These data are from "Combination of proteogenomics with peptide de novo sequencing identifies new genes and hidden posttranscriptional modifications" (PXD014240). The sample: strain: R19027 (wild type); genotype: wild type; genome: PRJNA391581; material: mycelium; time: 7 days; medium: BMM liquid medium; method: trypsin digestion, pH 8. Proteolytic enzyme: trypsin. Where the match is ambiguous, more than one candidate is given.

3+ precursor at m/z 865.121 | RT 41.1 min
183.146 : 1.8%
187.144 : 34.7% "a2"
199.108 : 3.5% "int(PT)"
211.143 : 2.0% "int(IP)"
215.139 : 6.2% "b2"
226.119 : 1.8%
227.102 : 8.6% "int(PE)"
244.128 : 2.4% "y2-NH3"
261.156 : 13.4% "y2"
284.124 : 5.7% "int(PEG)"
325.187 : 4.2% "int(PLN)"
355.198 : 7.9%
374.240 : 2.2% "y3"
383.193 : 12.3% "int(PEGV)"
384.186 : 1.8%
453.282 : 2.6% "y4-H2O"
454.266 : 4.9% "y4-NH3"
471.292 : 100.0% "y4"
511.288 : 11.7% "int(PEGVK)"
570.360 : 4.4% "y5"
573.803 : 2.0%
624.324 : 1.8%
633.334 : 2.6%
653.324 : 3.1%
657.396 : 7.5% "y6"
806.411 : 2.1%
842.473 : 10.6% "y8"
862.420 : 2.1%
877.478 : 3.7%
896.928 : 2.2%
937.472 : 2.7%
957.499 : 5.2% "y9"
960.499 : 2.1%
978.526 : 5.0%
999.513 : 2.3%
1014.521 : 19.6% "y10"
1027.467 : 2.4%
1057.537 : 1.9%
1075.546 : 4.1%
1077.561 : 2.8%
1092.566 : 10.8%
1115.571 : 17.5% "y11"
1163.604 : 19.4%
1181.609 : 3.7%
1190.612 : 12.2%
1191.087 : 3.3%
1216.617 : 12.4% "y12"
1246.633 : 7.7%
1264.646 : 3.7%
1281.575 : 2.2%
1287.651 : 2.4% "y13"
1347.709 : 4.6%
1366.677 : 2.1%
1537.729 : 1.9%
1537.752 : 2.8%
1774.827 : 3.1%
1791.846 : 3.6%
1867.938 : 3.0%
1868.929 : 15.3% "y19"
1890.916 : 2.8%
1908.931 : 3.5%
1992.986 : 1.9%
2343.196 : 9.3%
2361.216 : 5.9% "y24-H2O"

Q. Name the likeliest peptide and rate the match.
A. TIPEGVKPPTATNATTGDGQSVPLNK [firm, 99%]

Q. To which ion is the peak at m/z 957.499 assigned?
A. m/z 957.499 is assigned as y9, that is, the last 9 residues (DGQSVPLNK), charge 1+.

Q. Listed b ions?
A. b2.